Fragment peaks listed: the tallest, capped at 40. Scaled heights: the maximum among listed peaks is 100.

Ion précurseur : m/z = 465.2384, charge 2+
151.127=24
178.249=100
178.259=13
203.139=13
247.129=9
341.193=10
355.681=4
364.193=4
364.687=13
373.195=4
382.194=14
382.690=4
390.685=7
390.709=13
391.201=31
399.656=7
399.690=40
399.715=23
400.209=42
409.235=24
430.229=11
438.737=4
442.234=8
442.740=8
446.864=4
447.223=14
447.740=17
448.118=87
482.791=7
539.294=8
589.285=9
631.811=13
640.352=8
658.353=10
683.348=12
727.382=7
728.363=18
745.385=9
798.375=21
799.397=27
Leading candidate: SPRPTGSDL [99%]
Modified residues: none | Monoisotopic mass: 928.4614 Da | Backbone bonds with an ion: 5 of 8 | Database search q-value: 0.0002 | Protein: Serine/threonine-protein kinase 11-interacting protein (STK11IP, Q8N1F8) | Position in protein: 599-607 | Order taken from the database: S1-P2, P4-T5, G6-S7
Assigned peaks:
151.127=24 "unassigned"
178.249=100 "unassigned"
178.259=13 "unassigned"
203.139=13 "unassigned"
247.129=9 "y2"
341.193=10 "b3"
355.681=4 "unassigned"
364.193=4 "y7-H2O++"
364.687=13 "y7-NH3++"
373.195=4 "y7++"
382.194=14 "unassigned"
382.690=4 "unassigned"
390.685=7 "b8-H2O++"
390.709=13 "unassigned"
391.201=31 "unassigned"
399.656=7 "unassigned"
399.690=40 "b8++"
399.715=23 "unassigned"
400.209=42 "unassigned"
409.235=24 "unassigned"
430.229=11 "unassigned"
438.737=4 "unassigned"
442.234=8 "unassigned"
442.740=8 "unassigned"
446.864=4 "unassigned"
447.223=14 "unassigned"
447.740=17 "unassigned"
448.118=87 "unassigned"
482.791=7 "unassigned"
539.294=8 "b5"
589.285=9 "y6"
631.811=13 "unassigned"
640.352=8 "unassigned"
658.353=10 "unassigned"
683.348=12 "b7"
727.382=7 "unassigned"
728.363=18 "y7-NH3"
745.385=9 "y7"
798.375=21 "b8"
799.397=27 "unassigned"

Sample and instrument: The specimen is from Homo sapiens. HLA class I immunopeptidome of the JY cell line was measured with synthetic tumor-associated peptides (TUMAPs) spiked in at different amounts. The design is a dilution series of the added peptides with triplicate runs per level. Digestion protocol: none (no protease). Tandem mass spectra were obtained by CID.